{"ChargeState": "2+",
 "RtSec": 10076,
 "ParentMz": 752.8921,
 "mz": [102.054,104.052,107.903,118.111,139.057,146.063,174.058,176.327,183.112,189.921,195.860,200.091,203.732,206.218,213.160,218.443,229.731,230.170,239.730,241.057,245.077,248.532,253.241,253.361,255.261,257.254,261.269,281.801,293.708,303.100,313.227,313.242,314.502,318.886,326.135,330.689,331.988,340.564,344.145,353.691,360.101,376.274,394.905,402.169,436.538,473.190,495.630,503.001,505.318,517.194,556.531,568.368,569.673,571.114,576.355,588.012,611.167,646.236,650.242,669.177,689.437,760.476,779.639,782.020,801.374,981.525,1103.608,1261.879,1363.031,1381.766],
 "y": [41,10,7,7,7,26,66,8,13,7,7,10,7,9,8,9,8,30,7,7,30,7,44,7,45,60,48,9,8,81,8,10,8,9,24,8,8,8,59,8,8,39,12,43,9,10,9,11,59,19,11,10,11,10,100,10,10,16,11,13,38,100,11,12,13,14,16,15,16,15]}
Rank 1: [Acetyl]-MEVDEVALAEK[TMT6plex]
Match confidence: 99%
Elemental formula: C62[13C]4H110N13[15N]O23S
Calculated mass: 1503.7694 Da
Bonds covered: 10 of 10
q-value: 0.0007
Protein: 40S ribosomal protein S15 (MGAL_10B062415, A0A8B6H0Q4)
Protein positions: 1-11
Protein's organism: Mytilus galloprovincialis
Order not fixed by the main ion series: none
Identified fragments:
- imm(E), 102.054
- imm(M), 104.052
- a1, 146.063
- b1, 174.058
- cleaved tag, 230.170
- int(DE), 245.077
- b2, 303.100
- int(EVD-H2O), 326.135
- int(EVD), 344.145
- y1, 376.274
- b3, 402.169
- int(EVDE), 473.190
- y2, 505.318
- b4, 517.194
- y3, 576.355
- b5, 646.236
- y4, 689.437
- y5, 760.476
- y8, 1103.608

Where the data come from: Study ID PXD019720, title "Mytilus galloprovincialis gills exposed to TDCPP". Source organism: Mytilus galloprovincialis. Sample conditions: run type: fraction series; material: gills; mixed conditions: control, solvent control (acetone) and TDCPP 10 µg/L at 7 and 28 days; extract: high pH reversed-phase peptide fraction; fraction: fraction 1. enzyme=trypsin. The measurements were made on LTQ Orbitrap Elite.